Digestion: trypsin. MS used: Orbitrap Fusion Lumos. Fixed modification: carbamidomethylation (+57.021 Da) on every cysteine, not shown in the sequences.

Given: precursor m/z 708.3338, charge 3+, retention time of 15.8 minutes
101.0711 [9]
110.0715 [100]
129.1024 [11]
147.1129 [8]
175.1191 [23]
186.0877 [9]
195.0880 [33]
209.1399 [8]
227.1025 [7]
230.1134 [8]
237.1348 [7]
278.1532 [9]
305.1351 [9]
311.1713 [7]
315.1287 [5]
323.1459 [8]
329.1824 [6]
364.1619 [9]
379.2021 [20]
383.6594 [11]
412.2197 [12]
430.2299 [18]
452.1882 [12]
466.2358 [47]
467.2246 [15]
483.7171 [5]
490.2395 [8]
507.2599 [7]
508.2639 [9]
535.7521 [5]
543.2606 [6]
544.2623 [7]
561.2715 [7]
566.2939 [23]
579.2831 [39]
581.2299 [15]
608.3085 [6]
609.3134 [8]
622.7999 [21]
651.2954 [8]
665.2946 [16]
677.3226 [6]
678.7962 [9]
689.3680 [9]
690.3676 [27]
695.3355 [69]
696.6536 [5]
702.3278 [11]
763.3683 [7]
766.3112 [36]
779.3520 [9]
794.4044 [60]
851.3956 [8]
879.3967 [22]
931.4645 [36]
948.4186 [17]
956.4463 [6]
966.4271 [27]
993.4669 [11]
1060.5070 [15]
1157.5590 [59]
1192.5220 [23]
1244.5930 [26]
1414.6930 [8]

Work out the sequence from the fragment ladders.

Precursor m/z 708.3338 at 3+ works out to 2121.980 Da neutral mass.

Start at 19.018 (water plus a proton) and follow the y series from the C-terminus:
y1 175.1191: +156.1013 = R
y3 467.2246: +292.1055 = perhaps E + Y (order unknown)
y4 566.2939: +99.0693 = V
y5 695.3355: +129.0416 = E
y6 794.4044: +99.0689 = V
y7 931.4645: +137.0601 = H
y8 1060.5070: +129.0425 = E
y9 1157.5590: +97.0520 = P
y10 1244.5930: +87.0340 = S
y12 1414.6930: +170.1000 = perhaps A + V, or G + L/I (order unknown)
End of the y ladder to MH+: 708.29 = residues not identified by this step

b ions, from the N-terminus, starting at a proton (1.007):
b2 195.0880: +194.0807 = perhaps G + H (order unknown)
b3 323.1459: +128.0579 = Q
b4 452.1882: +129.0423 = E
b5 581.2299: +129.0417 = E
b7 766.3112: +185.0813 = perhaps A + N, or G + Q (order unknown)
b8 879.3967: +113.0855 = L/I
b9 966.4271: +87.0304 = S
b11 1192.5220: +226.0949 = perhaps E + P (order unknown)

Between the cleavages of b 581.2299 and y 1414.6930, by the precursor mass: 128.07 = Q
Between the cleavages of b 766.3112 and y 1414.6930, by the precursor mass: 57.01 = G

What the steps support is {194.0807}QEEQGLSPEHVEV{292.1055}R; they leave the rest open. Any L could be I.

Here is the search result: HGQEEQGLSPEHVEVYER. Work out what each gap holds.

HG accounts for the 194.0807 gap (calc. 194.080).
YE accounts for the 292.1055 gap (calc. 292.106).
Whole peptide: calculated 2121.972 Da, measured 2121.980.

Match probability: 0.99
Interpreted peaks: immonium Q = 101.07, immonium H = 110.07, y1 = 175.12, internal GQ = 186.09, b2 = 195.09, internal HV-CO = 209.14, internal PE = 227.10, internal HV = 237.13, b3-H2O = 305.14, internal GQE = 315.13, b3 = 323.15, internal PEH = 364.16, b7²⁺ = 383.66, b4 = 452.19, y7²⁺ = 466.24, y3 = 467.22, b9²⁺ = 483.72, y4 = 566.29, y9²⁺ = 579.28, b5 = 581.23, y10²⁺ = 622.80, b12²⁺ = 665.29, y5-H2O = 677.32, y5 = 695.34, parent-H2O³⁺ = 702.33, y13-NH3²⁺ = 763.37, b7 = 766.31, b14²⁺ = 779.35, y6 = 794.40, a8 = 851.40, b8 = 879.40, y7 = 931.46, b9-H2O = 948.42, y16-NH3²⁺ = 956.45, b9 = 966.43, y17²⁺ = 993.47, y8 = 1060.51, y9 = 1157.56, b11 = 1192.52, y10 = 1244.59, y12 = 1414.69